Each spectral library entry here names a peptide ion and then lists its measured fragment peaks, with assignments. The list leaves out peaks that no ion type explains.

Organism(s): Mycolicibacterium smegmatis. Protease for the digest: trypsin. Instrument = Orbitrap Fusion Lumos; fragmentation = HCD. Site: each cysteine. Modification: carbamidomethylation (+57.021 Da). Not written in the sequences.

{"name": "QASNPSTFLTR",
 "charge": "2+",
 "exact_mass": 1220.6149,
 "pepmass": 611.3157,
 "peakList": [[172.107, 19, "a2"], [175.118, 10, "y1"], [182.091, 15, "b2-H2O"], [200.102, 26, "b2"], [202.081, 11, "SN internal"], [270.106, 6, "b3-NH3"], [276.165, 11, "y2"], [287.134, 5, "b3"], [383.165, 19, "b4-H2O"], [384.150, 6, "b4-NH3"], [389.249, 13, "y3"], [401.177, 4, "b4"], [411.227, 24, "y7²⁺"], [536.317, 16, "y4"], [602.306, 100, "prec-H2O²⁺"], [637.365, 11, "y5"], [724.395, 15, "y6"], [804.422, 5, "y7-NH3"], [821.447, 93, "y7"], [935.487, 14, "y8"], [1022.521, 39, "y9"]]}
Probability: 0.99

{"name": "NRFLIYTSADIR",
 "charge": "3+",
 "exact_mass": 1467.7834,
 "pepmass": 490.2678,
 "peakList": [[136.075, 77, "Y immonium"], [175.118, 16, "y1"], [271.151, 8, "b2"], [288.202, 100, "y2"], [403.229, 12, "y3"], [404.202, 5, "y7-H2O²⁺"], [418.218, 14, "b3"], [474.266, 19, "y4"], [503.306, 17, "a4"], [531.302, 74, "b4"], [561.297, 46, "y5"], [616.391, 25, "a5"], [644.385, 93, "b5"], [662.344, 55, "y6"], [779.451, 8, "a6"], [807.449, 19, "b6"], [808.388, 8, "y7-NH3"], [825.406, 22, "y7"]]}
Probability: 0.99

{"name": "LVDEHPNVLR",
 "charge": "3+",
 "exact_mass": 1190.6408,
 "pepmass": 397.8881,
 "peakList": [[110.071, 34, "H immonium"], [175.118, 20, "y1"], [185.164, 28, "a2"], [364.123, 6, "DEH-H2O internal"], [368.215, 16, "y6²⁺"], [382.133, 12, "DEH internal"], [403.196, 5, "b7²⁺"], [490.249, 15, "y8²⁺"], [598.364, 100, "y5"], [735.419, 5, "y6"]]}
Probability: 0.99